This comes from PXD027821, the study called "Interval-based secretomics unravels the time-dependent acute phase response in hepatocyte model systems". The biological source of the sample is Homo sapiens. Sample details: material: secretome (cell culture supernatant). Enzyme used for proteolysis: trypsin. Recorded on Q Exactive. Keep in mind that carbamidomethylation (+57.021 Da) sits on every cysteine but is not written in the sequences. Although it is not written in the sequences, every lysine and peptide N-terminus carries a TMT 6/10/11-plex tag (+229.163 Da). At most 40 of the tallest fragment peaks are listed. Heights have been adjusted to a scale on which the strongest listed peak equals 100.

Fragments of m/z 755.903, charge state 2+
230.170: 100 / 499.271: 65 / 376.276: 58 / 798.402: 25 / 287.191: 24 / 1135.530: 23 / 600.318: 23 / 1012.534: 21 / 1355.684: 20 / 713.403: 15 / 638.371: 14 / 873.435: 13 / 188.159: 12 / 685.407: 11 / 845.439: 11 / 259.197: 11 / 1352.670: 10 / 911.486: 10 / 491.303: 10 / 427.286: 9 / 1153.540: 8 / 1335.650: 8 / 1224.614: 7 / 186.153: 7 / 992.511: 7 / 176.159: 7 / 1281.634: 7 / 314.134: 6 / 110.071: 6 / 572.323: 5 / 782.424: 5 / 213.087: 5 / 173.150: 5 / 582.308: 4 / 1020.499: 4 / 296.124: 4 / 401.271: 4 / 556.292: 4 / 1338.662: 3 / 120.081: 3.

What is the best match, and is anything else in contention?
1) GPDTLCFDK (confidence 99%)

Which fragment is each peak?
376.276 is y1, 491.303 is y2, 638.371 is y3, 798.402 is y4, 911.486 is y5, 1012.534 is y6, 1224.614 is y8, 287.191 is b1, 499.271 is b3, 600.318 is b4, 713.403 is b5, 873.435 is b6, 1020.499 is b7, 1135.530 is b8, 582.308 is b4-H2O, 259.197 is a1, 572.323 is a4, 685.407 is a5, 845.439 is a6, 992.511 is a7, 213.087 is int PD, 296.124 is int PDT-H2O, 314.134 is int PDT, 120.081 is imm(F), 230.170 is intact tag

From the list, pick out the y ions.
y1, y2, y3, y4, y5, y6 and y8.